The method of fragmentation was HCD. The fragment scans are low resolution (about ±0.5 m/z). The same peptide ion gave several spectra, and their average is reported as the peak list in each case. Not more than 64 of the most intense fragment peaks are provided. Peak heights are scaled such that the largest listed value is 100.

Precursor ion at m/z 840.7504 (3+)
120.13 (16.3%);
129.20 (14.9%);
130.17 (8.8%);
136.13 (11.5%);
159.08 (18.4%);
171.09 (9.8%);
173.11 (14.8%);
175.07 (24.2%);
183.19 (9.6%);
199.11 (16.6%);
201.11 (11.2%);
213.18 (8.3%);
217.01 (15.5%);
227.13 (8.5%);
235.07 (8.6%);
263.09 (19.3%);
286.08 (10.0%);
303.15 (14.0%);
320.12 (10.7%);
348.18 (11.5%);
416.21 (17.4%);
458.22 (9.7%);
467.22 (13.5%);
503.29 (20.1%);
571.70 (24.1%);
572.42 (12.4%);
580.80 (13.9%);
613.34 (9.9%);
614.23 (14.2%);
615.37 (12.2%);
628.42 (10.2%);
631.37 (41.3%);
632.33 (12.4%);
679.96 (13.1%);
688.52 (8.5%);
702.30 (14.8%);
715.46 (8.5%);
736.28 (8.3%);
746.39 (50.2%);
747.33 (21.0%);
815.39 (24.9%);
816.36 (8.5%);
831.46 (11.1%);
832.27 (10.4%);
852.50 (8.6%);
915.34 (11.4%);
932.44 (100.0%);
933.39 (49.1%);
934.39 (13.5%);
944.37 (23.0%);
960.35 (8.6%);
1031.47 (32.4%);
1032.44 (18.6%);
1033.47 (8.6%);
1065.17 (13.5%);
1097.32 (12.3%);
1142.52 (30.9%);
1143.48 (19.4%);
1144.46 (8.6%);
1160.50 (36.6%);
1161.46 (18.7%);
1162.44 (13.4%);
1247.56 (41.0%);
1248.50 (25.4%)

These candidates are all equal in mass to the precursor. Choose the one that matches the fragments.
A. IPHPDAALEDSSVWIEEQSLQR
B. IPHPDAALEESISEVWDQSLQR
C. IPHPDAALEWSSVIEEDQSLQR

Pick B, IPHPDAALEESISEVWDQSLQR. Matches among the b and y ions: 10 for A, 16 for B and 10 for C.

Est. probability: 99%
Identified fragments: y1 = 175.07, y2 = 303.15, y3 = 416.21, y4 = 503.29, y6 = 746.39, y7 = 932.44, y8 = 1031.47, y10 = 1247.56, b3 = 348.18, b7 = 702.30, b8 = 815.39, b9 = 944.37, y2-NH3 = 286.08, y7-NH3 = 915.34, y12-H2O^2 = 715.46, b12-H2O^2 = 628.42, b14-H2O^2 = 736.28, a2 = 183.19, a3 = 320.12, b11^2 or y9^2 = 580.80, y5-H2O or b6-H2O = 613.34, y5-NH3 or b6-NH3 = 614.23, y5 or b6 = 631.37, b11-H2O or y9-H2O = 1142.52, y9 or b11 = 1160.50, W immonium = 159.08, y6+i = 747.33, b8+i = 816.36, y7+i = 933.39, y8+i = 1032.44, y10+i = 1248.50